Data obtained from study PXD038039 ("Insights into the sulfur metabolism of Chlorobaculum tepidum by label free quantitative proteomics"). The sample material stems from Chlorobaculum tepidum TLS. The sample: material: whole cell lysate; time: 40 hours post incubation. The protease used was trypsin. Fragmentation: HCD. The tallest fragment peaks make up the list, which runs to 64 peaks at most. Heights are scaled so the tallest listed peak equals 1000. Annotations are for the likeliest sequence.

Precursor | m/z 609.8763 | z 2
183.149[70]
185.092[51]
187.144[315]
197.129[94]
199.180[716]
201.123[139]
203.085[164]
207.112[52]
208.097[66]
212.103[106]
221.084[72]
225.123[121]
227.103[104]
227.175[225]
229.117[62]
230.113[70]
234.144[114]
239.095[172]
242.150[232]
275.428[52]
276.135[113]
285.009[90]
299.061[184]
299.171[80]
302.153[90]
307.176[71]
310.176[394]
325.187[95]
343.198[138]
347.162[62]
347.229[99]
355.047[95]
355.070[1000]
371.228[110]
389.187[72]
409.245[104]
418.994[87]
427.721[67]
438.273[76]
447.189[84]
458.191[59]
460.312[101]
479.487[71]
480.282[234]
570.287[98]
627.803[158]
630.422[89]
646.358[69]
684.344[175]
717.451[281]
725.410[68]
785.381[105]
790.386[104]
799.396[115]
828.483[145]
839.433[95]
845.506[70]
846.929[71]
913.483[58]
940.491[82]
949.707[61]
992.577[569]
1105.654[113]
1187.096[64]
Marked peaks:
234.144 y2 +SK
347.229 y3 +L
460.312 y4 +L
630.422 y6 +GL
717.451 y7 +S
845.506 y8 +Q
992.577 y9 +F
1105.654 y10 +I
227.175 b2 +II
646.358 b6
828.483 y8-NH3
199.180 a2
371.228 internal-SGLL
Proposed peptide: IIFQSGLLLSK (confidence 0.99)
Calculated mass: 1217.7384 Da | Error: -0.3 ppm | Share of listed intensity explained: 29% | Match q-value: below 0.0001 | Species: Chlorobaculum tepidum | Neutral mass: 1217.738 Da
Another precursor seems to contribute: IQTLPEDKRAEIEADIMAVYK, 4+, precursor 609.07. Ions: b2 242.150, y2 310.176, b3 343.198, y3 409.245, y4 480.282, y7 839.433